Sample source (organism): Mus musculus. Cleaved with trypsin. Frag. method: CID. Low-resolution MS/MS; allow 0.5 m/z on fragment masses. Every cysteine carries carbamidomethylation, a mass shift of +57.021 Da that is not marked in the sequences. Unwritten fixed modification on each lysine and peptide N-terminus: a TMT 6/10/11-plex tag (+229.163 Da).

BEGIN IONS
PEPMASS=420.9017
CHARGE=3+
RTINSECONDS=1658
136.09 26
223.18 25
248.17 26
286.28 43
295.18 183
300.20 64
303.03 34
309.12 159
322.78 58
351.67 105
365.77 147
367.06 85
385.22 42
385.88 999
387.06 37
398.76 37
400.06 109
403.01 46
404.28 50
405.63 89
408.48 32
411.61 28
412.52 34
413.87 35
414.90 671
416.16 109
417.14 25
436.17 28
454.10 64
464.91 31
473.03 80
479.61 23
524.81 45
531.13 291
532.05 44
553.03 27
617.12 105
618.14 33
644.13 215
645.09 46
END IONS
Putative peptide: HSYIDLQR (confidence 0.99)
Elemental formula: C53[13C]4H90N15[15N]O16; Error: +0.6 ppm; Explained intensity: 50%; Bond coverage: 6 of 7; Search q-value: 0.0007; Protein match: Family with sequence similarity 171, member A1 (Fam171a1, A2ATK9); Protein positions: 722-729; Species: Mus musculus; Residues whose order the peaks leave open: Q7-R8
What each peak is:
303.03: y2
416.16: y3
531.13: y4
644.13: y5
322.78: y5^2
404.28: y6^2
367.06: b1
454.10: b2
617.12: b3
309.12: b3^2
365.77: b4^2
479.61: b6^2
436.17: b2-18
414.90: prec-18^3
417.14: y3 iso1
532.05: y4 iso1
618.14: b3 iso1
645.09: y5 iso1